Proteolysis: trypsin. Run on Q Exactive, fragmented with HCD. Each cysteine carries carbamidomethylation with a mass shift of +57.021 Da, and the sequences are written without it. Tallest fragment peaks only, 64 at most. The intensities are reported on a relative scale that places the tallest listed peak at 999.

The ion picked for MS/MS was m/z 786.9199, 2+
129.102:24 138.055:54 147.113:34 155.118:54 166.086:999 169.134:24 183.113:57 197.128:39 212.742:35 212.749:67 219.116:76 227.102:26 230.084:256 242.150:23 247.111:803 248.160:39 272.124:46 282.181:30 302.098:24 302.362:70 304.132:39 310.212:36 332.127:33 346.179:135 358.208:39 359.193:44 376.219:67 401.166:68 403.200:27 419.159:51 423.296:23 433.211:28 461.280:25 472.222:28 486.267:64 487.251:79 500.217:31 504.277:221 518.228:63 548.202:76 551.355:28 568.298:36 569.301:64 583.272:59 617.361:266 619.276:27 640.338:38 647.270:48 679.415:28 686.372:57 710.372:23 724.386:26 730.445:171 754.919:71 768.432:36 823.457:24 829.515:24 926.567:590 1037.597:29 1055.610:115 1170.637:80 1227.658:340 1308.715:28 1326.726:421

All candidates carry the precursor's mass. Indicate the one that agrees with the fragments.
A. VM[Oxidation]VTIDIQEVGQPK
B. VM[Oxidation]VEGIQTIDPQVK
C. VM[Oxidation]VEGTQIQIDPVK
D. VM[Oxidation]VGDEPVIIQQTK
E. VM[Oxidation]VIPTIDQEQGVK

D, peptide VM[Oxidation]VGDEPVIIQQTK. A count of matched b and y ions gives 5 for A, 5 for B, 5 for C, 17 for D and 5 for E.

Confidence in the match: confident
Assignments:
147.113	y1
248.160	y2
376.219	y3
504.277	y4
617.361	y5
730.445	y6
829.515	y7
926.567	y8
1055.610	y9
1170.637	y10
1227.658	y11
1326.726	y12
247.111	b2
346.179	b3
403.200	b4
518.228	b5
647.270	b6
129.102	y1-H2O
358.208	y3-H2O
359.193	y3-NH3
486.267	y4-H2O
487.251	y4-NH3
1037.597	y9-H2O
1308.715	y12-H2O
183.113	b2-CH4SO
282.181	b3-CH4SO
500.217	b5-H2O
583.272	b6-CH4SO
219.116	a2
619.276	a6
754.919	prec-CH4SO²⁺
169.134	internal PV-CO
197.128	internal PV
227.102	internal EP
242.150	internal IQ
272.124	internal VGD
302.098	internal GDE
304.132	internal M[Oxidation]VG
310.212	internal PVI
401.166	internal VGDE
419.159	internal M[Oxidation]VGD
423.296	internal PVII
551.355	internal PVIIQ
679.415	internal PVIIQQ